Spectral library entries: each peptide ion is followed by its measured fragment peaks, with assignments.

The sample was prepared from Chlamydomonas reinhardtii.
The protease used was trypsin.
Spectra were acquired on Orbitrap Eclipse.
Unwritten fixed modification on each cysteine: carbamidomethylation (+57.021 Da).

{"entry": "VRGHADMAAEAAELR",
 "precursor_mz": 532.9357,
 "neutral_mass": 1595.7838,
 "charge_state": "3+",
 "peakList": [[175.12, 684, "y1"], [181.51, 3442], [186.12, 724], [192.10, 640], [193.10, 611], [201.09, 634, "internal AE"], [237.12, 1101], [243.11, 728], [261.15, 713, "b5(2+)"], [265.12, 885], [288.20, 2052, "y2"], [318.66, 10000, "b6(2+)"], [370.19, 1957], [384.18, 5449, "b7(2+)"], [405.71, 606], [417.25, 897, "y3"], [419.70, 8208, "b8(2+)"], [450.26, 748, "b4"], [455.22, 3320, "b9(2+)"], [461.25, 960], [472.25, 754], [488.28, 3196, "y4"], [511.55, 636], [519.74, 4231, "b10(2+)"], [555.26, 1937, "b11(2+)"], [559.32, 5220, "y5"], [621.27, 957], [636.32, 3083, "b6"], [640.28, 1202], [666.82, 1553], [677.82, 793], [688.36, 5176, "y6"], [689.82, 940], [717.35, 1907], [759.40, 5366, "y7"], [767.36, 891, "b7"], [830.44, 2106, "y8"], [838.40, 1189, "b8"], [909.44, 795, "b9"], [961.48, 704, "y9"]]}
Reliability: confident

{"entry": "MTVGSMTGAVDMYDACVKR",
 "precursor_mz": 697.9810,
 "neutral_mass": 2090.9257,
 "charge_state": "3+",
 "peakList": [[160.08, 3760], [173.13, 1387], [175.12, 804, "y1"], [181.52, 1571], [205.10, 3875, "a2"], [215.08, 4475, "b2-H2O"], [233.10, 5000, "b2"], [244.13, 497, "internal VGS"], [303.21, 495, "y2"], [314.15, 3220, "b3-H2O"], [389.19, 465, "b4"], [458.21, 605, "b5-H2O"], [487.20, 804], [521.74, 457, "y8(2+)"], [562.31, 557, "y4"], [579.26, 482, "y9(2+)"], [586.27, 640], [615.28, 497], [620.62, 1324, "y17(3+)"], [628.79, 670, "y10(2+)"], [633.35, 2338, "y5"], [664.31, 490, "y11(2+)"], [691.98, 1498, "p-H2O(3+)"], [692.82, 2339, "y12(2+)"], [743.34, 3506, "y13(2+)"], [748.38, 1975, "y6"], [808.86, 2415, "y14(2+)"], [852.38, 2089, "y15(2+)"], [871.89, 605, "y16-H2O(2+)"], [880.89, 10000, "y16(2+)"], [911.44, 2798, "y7"], [921.42, 721, "y17-H2O(2+)"], [930.43, 8623, "y17(2+)"], [980.95, 2100, "y18(2+)"], [1042.48, 2493, "y8"], [1157.51, 4883, "y9"], [1256.58, 2034, "y10"], [1327.61, 971, "y11"], [1384.63, 1774, "y12"], [1485.68, 961, "y13"]]}
Reliability: confident